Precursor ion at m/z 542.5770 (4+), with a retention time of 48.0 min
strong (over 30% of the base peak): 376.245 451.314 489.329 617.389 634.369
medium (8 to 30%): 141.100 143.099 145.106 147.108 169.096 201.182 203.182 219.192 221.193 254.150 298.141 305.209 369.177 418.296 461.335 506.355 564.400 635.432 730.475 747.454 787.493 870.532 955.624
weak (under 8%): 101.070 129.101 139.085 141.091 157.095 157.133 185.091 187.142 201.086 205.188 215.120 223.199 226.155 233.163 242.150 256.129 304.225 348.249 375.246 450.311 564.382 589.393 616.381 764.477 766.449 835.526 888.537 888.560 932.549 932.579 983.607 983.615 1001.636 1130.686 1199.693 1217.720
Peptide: [+304.2054]-ALQLGTLFSPAEALK[+304.2054]
Conf.: firm
Chemical formula: C86[13C]14H167N23[15N]2O27
Monoisotopic mass: 2166.2874 Da
Matched intensity: 67%
Source protein: Enoyl-CoA delta isomerase 1, mitochondrial (Eci1, P42125)
Observed mass: 2166.279 Da
Peaks accounted for: imm(Q) at 101.070, int(PA-CO) at 141.100, int(SP-CO) at 157.095, int(PA) at 169.096, int(SP) at 185.091, int(AE) at 201.086, int(LQ) at 242.150, int(SPA) at 256.129, int(PAE) at 298.141, intact tag at 305.209, a1 at 348.249, int(PAEA) at 369.177, b1 at 376.245, y1 at 451.314, a2 at 461.335, b2 at 489.329, y2 at 564.400, a3 at 589.393, b3 at 617.389, y3 at 635.432, b4 at 730.475, y4-NH3 at 747.454, y4 at 764.477, b5 at 787.493, y5 at 835.526, b6-H2O at 870.532, b6 at 888.537, y6 at 932.579, b7-H2O at 983.615, b7 at 1001.636, b8-H2O at 1130.686, b9-H2O at 1217.720

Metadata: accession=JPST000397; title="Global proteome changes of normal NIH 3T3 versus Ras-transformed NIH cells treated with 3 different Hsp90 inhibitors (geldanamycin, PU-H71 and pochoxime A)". Source species: Mus musculus. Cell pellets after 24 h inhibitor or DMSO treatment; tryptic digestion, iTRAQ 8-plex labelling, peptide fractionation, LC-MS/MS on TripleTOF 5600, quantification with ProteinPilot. Peptides were produced with trypsin as the protease. Data acquired on TripleTOF 5600.